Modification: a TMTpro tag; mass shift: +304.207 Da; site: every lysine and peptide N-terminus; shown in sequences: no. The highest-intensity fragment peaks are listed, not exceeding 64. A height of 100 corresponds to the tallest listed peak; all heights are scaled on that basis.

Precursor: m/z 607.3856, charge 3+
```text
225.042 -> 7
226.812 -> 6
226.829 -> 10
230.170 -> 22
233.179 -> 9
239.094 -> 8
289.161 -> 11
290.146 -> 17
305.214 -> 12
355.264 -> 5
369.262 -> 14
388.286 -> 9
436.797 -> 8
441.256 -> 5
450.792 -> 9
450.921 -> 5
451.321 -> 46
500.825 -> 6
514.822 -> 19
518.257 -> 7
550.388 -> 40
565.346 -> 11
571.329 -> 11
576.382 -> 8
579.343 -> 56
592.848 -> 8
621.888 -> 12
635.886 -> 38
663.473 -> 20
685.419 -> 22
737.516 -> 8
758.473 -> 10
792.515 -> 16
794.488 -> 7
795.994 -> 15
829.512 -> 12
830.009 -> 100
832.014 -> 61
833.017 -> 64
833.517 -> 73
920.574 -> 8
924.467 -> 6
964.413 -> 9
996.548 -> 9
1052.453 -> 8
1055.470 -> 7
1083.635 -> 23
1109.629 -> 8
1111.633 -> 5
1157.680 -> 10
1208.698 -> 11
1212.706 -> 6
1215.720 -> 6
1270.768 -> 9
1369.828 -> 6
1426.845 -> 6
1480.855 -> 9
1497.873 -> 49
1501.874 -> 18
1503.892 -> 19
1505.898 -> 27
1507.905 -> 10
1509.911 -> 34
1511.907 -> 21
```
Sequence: KYQEIVK
Chance of being right: 99%
Could also be: none close
PTMs: only the fixed ones; Calculated monoisotopic mass: 1819.1389 Da; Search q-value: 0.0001; Protein: Putative actin-binding protein (Bd0697, Q6MPZ1); Observed mass: 1819.135 Da; Stretches of unproven order: none
Marked peaks: 305.214 intact tag; 369.262 b1++; 450.792 b2++; 451.321 y1; 514.822 b3++; 550.388 y2; 579.343 b4++; 635.886 b5++; 663.473 y3; 685.419 b6++; 737.516 b1; 792.515 y4; 920.574 y5; 1083.635 y6; 1157.680 b4; 1270.768 b5; 1369.828 b6

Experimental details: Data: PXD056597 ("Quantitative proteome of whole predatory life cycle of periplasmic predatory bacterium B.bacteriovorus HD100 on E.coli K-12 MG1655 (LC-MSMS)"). Sample origin: Bdellovibrio bacteriovorus HD100. Conditions of this sample: strain: HD100 and K-12 MG1655; material: cell pellet; genotype: wild type; medium: Ca/HEPES buffer. Peptides were generated by digestion with trypsin. Acquisition was done on Orbitrap Fusion Lumos.